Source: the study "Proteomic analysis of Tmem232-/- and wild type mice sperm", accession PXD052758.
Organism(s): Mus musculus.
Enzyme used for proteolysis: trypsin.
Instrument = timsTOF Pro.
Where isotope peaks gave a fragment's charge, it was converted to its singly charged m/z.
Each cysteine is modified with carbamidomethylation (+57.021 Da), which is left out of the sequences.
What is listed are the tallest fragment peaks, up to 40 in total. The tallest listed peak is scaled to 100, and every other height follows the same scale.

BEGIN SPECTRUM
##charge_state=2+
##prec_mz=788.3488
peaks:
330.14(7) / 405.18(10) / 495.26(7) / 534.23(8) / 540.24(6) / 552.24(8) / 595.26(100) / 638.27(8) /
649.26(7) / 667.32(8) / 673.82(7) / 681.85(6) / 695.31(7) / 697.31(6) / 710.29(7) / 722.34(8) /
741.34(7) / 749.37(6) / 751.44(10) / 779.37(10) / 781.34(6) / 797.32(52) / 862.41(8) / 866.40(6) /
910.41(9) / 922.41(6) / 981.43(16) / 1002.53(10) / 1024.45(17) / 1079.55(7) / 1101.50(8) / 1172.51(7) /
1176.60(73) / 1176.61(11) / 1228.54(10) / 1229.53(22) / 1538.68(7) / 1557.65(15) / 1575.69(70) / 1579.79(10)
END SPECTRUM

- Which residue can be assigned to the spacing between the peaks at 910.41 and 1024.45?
  A difference of 114.04 is observed; it matches asparagine (N), residue mass 114.04.

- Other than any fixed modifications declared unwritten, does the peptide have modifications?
  No, none to report.

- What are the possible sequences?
  - PSYGFNLSDPYCR, probability 99%

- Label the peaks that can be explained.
  405.18 = b4 | 534.23 = b5-H2O | 552.24 = b5 | 595.26 = y4 | 649.26 = b6-NH3 | 710.29 = y5 | 779.37 = b7 | 797.32 = y6 | 866.40 = b8 | 910.41 = y7 | 981.43 = b9 | 1024.45 = y8 | 1228.54 = y10 | 1575.69 = p

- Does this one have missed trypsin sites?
  None present.

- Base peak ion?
  The peak at m/z 595.26 is assigned to y4, which represents the last 4 residues (PYCR), charge 1+.